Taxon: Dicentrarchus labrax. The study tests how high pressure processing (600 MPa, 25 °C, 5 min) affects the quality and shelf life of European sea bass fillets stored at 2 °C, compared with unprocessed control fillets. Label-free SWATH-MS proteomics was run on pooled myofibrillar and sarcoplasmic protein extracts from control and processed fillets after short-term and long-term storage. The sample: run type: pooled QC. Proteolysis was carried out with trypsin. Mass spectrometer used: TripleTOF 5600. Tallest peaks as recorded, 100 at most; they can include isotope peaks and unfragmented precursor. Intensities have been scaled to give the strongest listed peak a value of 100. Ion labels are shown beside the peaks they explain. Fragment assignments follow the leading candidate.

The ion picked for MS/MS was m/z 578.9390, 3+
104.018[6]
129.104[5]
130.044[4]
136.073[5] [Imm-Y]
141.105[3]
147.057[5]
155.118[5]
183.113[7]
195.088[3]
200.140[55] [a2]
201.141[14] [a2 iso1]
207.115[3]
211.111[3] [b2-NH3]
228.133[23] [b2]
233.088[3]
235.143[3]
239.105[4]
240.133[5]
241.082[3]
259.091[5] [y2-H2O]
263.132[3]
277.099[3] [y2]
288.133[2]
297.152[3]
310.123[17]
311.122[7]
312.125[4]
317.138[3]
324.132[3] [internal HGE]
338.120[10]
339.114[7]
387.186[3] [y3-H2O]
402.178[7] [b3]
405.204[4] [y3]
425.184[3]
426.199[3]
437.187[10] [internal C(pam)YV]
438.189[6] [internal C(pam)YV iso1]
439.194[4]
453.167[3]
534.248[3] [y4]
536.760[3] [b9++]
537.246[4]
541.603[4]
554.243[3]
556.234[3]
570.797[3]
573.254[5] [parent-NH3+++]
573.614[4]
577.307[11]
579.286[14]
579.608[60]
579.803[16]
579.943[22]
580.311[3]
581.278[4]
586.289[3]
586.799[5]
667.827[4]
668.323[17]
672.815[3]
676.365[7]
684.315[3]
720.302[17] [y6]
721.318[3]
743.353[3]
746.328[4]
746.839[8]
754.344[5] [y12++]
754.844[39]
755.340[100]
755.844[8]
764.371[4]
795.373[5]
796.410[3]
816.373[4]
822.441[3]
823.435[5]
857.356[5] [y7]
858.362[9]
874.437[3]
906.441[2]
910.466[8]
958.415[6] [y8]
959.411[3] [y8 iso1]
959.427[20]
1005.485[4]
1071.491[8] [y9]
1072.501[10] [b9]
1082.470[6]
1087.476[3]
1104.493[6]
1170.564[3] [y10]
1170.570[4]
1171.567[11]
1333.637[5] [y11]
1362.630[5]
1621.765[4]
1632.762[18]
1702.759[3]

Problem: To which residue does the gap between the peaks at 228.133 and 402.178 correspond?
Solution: Taking the difference yields 174.045, in agreement with cysteine (C) with propionamide, residue mass 174.046.

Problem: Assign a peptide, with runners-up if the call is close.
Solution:
#1 NIC(pam)YVITHGEEKEE [99%]

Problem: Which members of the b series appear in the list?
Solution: b2, b3 and b9.